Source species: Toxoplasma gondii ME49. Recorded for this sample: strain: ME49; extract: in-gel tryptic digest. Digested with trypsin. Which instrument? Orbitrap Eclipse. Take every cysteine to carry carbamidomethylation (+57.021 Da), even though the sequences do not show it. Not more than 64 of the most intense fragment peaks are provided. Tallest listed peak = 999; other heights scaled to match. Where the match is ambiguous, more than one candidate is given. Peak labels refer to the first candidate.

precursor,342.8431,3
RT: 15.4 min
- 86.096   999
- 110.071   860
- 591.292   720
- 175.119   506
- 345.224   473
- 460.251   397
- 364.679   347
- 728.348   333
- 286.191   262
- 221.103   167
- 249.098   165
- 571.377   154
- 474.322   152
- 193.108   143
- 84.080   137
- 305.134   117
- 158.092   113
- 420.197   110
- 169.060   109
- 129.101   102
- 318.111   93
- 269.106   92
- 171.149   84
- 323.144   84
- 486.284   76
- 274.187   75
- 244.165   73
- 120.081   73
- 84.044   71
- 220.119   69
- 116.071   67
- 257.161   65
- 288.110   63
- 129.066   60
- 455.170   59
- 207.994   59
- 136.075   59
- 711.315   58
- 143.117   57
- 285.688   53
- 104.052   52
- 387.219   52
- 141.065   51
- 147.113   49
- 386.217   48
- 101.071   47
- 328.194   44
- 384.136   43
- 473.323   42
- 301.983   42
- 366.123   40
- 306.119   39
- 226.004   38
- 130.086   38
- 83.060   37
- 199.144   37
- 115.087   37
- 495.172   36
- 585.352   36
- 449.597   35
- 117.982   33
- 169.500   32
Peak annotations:
175.119  y(1)
274.187  y(2)
345.224  y(3)
460.251  y(4)
591.292  y(5)
728.348  y(6)
364.679  y(6)++
158.092  y(1)-NH3
257.161  y(2)-NH3
328.194  y(3)-NH3
420.197  y(7)-NH3++
143.117  a(2)
269.106  HM internal
318.111  MDA internal
323.144  GQH internal
384.136  HMD internal
455.170  HMDA internal
84.044  imm(Q-NH3)
86.096  imm(L/I)
101.071  imm(Q)
104.052  imm(M)
110.071  imm(H)
Possible peptides:
1. LGQHMDAVR	firm, 99%
Elemental formula: C42H71N15O13S
Calculated mass: 1025.5076 Da
Precursor error: -0.2 ppm
Explained intensity: 65%
Backbone bonds with an ion: 6 of 8
Source protein: Small ubiquitin family modifier, putative (TGME49_266460, A0A125YUS8)
Species: Toxoplasma gondii
Order taken from the database: L1-Q3